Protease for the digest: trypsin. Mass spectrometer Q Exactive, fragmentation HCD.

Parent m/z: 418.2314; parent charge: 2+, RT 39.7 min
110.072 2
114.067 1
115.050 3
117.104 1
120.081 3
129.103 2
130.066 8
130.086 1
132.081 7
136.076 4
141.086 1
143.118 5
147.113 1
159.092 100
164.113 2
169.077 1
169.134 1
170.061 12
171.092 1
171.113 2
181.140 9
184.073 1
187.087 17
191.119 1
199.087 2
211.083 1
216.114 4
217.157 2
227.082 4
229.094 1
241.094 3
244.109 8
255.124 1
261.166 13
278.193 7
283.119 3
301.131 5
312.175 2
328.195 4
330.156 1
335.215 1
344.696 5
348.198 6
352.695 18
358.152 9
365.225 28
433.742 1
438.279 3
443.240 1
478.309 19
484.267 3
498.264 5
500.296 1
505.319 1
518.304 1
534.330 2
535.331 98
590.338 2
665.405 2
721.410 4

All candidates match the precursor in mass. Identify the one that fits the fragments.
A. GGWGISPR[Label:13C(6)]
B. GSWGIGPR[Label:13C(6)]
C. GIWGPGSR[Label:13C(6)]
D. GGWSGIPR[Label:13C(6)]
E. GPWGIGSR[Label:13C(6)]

A, GGWGISPR[Label:13C(6)]. The b and y ion matches total 9 for A, 4 for B, 2 for C, 6 for D and 2 for E.

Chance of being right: 99%
What each peak is:
  115.050 b(2)
  143.118 internal GI-CO
  159.092 immonium W
  164.113 y(1)-NH3
  171.113 internal GI
  181.140 y(1)
  216.114 internal GW-CO
  244.109 internal GW
  261.166 y(2)-NH3
  278.193 y(2)
  283.119 b(3)-H2O
  301.131 b(3)
  330.156 a(4)
  348.198 y(3)-NH3
  352.695 y(6)-NH3++
  358.152 b(4)
  365.225 y(3)
  478.309 y(4)
  518.304 y(5)-NH3
  535.331 y(5)
  721.410 y(6)